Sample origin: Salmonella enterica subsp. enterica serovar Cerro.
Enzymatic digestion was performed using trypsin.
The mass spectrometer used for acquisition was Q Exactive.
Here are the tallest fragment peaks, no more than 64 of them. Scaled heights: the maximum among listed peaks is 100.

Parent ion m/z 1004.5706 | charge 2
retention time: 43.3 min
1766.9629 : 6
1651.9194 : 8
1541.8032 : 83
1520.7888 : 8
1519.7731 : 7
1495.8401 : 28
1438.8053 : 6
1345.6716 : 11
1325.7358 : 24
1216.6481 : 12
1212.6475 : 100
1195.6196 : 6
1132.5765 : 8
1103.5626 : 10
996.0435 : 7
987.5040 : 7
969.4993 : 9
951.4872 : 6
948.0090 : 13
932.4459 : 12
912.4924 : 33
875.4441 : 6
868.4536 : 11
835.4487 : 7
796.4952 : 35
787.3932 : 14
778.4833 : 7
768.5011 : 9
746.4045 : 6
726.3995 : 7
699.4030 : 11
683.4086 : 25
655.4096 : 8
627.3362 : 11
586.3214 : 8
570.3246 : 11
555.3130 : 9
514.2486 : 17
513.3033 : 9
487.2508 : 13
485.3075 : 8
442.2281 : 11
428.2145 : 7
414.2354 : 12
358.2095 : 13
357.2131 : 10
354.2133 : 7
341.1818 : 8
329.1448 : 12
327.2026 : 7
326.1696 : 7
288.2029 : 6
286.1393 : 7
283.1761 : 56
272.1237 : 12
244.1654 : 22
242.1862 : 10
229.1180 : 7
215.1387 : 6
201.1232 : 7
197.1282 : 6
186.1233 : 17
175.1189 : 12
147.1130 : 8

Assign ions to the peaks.
147.1130 y1, 201.1232 internal-SL, 229.1180 internal-LD, 242.1862 b2, 244.1654 y2, 272.1237 internal-DGV, 286.1393 internal-PTS, 327.2026 internal-GVGL, 329.1448 internal-DGVG, 341.1818 y3-NH3, 357.2131 b3, 358.2095 y3, 414.2354 b4, 485.3075 a5, 487.2508 y4, 513.3033 b5, 514.2486 internal-PTSLD, 570.3246 b6, 586.3214 y5, 627.3362 internal-PTSLDI, 655.4096 a7, 683.4086 b7, 699.4030 y6, 768.5011 a8, 778.4833 b8-H2O, 796.4952 b8, 1195.6196 y11-NH3, 1212.6475 y11, 1325.7358 y12, 1438.8053 y13, 1495.8401 y14, 1651.9194 y16, 1766.9629 y17

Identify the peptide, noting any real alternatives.
LKDGVGLLPTSLDIVENPK
Reliability: very high